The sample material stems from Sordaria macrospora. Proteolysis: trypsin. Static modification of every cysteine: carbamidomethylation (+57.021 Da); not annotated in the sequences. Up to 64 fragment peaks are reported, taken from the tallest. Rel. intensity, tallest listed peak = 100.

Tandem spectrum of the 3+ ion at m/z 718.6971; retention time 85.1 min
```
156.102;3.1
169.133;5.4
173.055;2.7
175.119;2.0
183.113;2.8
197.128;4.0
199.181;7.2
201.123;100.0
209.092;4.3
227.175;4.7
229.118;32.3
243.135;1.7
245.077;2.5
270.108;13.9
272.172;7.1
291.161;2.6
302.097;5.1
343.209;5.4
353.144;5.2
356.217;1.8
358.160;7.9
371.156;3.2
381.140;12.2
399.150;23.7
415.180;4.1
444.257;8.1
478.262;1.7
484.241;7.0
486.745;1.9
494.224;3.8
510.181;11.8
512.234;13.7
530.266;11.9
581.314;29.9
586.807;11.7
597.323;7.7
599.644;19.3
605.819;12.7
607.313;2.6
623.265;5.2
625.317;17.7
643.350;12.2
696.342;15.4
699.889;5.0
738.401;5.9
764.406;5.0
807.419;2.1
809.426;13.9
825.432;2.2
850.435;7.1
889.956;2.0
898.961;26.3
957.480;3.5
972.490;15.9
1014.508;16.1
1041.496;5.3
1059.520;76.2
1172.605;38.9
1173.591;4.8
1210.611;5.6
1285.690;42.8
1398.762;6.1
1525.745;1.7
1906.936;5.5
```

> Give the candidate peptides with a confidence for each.
DIEPGDEILISYIDHTAPR - 99%

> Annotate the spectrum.
175.12 → y1+ +R
272.17 → y2+ +P
343.21 → y3+ +A
444.26 → y4+ +T
581.31 → y5+ +H
291.16 → y5++
696.34 → y6+ +D
809.43 → y7+ +I
972.49 → y8+ +Y
486.75 → y8++
1059.52 → y9+ +S
530.27 → y9++
1172.61 → y10+ +I
586.81 → y10++
1285.69 → y11+ +L
643.35 → y11++
1398.76 → y12+ +I
699.89 → y12++
764.41 → y13++ +E
850.44 → y15++ +GD
898.96 → y16++ +P
599.64 → y16+++
229.12 → b2+ +DI
358.16 → b3+ +E
512.23 → b5+ +PG
889.96 → y16-H2O++
494.22 → b5-H2O+
201.12 → a2+
484.24 → a5+
173.06 → int(GD)
199.18 → int(IL-CO)
227.18 → int(IL)
243.14 → int(IE)
245.08 → int(DE)
270.11 → int(PGD)
302.10 → int(GDE)
356.22 → int(EIL)
399.15 → int(EPGD)
415.18 → int(GDEI)
625.32 → int(PGDEIL)